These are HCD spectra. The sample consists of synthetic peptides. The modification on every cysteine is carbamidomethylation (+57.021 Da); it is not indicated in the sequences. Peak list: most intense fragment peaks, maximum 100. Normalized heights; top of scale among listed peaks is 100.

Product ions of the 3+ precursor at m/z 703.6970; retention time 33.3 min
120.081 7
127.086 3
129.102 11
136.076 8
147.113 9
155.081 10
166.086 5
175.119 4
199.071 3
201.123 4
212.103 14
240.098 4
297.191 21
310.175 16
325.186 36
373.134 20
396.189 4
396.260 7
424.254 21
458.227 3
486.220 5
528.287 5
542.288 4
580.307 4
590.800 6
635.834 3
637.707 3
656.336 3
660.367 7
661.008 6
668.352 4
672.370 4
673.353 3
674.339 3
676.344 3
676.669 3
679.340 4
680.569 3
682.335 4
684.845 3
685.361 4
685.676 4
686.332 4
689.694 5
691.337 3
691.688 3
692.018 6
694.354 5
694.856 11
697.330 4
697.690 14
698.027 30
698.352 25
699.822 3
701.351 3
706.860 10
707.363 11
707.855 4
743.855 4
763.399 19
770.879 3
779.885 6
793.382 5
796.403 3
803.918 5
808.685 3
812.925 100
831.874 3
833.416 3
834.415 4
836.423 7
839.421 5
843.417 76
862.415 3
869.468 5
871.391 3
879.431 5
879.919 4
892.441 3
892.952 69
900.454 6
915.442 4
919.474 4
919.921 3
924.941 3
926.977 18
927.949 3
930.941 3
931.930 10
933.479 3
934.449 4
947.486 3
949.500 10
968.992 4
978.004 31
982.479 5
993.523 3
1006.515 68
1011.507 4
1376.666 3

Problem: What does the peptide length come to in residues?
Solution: The peptide has 19 residues.

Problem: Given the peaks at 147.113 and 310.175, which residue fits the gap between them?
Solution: The gap equals 163.062 and corresponds to tyrosine (Y), which has a residue mass of 163.063.

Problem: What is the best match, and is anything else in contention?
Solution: PGGLVCLTTRTNSSNLQYK - confident, 99%

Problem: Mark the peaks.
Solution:
127.086 → a2
129.102 → y1-18
136.076 → imm. Y
147.113 → y1
155.081 → b2
212.103 → b3
297.191 → a4
310.175 → y2
325.186 → b4
396.260 → a5
424.254 → b5
528.287 → b10^2
635.834 → b12^2
656.336 → y11^2
679.340 → b13^2
697.690 → precursor-18^3
698.027 → precursor-17^3
698.352 → y12-17^2
706.860 → y12^2
707.363 → y12^2+i
763.399 → y13^2
770.879 → b15-18^2
779.885 → b15^2
834.415 → y14-18^2
836.423 → b16^2
839.421 → y7
843.417 → y14^2
892.952 → y15^2
900.454 → b17^2
949.500 → y16^2
968.992 → y17-18^2
978.004 → y17^2
1006.515 → y18^2

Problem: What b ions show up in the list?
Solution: b2, b3, b4, b5, b10, b12, b13, b15, b16 and b17.

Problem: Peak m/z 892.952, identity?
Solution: Identity of m/z 892.952: y15^2 - the last 15 residues (VCLTTRTNSSNLQYK), charge 2+.

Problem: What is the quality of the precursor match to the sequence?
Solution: The calculated value is m/z 703.6968, and the resulting error is +0.3 ppm.

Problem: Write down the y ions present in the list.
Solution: y1, y2, y7, y11, y12, y13, y14, y15, y16, y17 and y18.